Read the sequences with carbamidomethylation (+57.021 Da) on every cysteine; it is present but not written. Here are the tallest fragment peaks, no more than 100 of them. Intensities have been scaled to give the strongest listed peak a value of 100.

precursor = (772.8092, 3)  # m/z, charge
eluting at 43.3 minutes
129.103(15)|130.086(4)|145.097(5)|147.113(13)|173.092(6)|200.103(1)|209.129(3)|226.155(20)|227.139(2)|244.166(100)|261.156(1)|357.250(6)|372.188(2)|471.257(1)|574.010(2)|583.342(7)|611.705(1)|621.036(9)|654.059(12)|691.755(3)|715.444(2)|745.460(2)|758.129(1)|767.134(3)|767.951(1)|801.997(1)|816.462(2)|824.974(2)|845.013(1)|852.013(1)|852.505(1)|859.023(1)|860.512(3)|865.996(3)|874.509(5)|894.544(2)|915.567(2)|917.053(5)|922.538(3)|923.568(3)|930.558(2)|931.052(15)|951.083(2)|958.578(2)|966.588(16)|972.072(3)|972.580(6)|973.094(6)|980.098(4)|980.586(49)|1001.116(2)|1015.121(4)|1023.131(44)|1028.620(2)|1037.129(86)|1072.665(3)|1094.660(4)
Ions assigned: 129.10 [y1-H2O] | 130.09 [y1-NH3] | 145.10 [a2] | 147.11 [y1] | 173.09 [b2] | 200.10 [internal AQ] | 226.16 [y2-H2O] | 227.14 [y2-NH3] | 244.17 [y2] | 357.25 [y3] | 372.19 [b4] | 471.26 [b5] | 715.44 [y18³⁺] | 767.13 [prec-NH3³⁺] | 767.95 [b13²⁺] | 816.46 [b14-NH3²⁺] | 824.97 [b14²⁺] | 866.00 [b15-NH3²⁺] | 874.51 [b15²⁺] | 922.54 [b16-NH3²⁺] | 931.05 [b16²⁺] | 972.07 [b17-NH3²⁺] | 972.58 [b17-NH3²⁺ M+1] | 980.59 [b17²⁺] | 1028.62 [b18-NH3²⁺] | 1037.13 [b18²⁺] | 1072.67 [y18²⁺]
Proposed peptide: TAAQVLIRFHIQRNVIVIPK (99%)
Modifications: none | Theoretical neutral mass: 2315.3954 Da | Backbone bonds with an ion: 10 of 19 | From protein: Aldo-keto reductase family 1 member B10 (AKR1B10, O60218) | Position in protein: 244-263 | Precursor neutral mass: 2315.406 Da | Stretches of unproven order: T1-A2, A3-Q4, L6-R13

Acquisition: Sample organism: Homo sapiens. The protein sample was treated with trypsin for digestion. Dissociation method: HCD.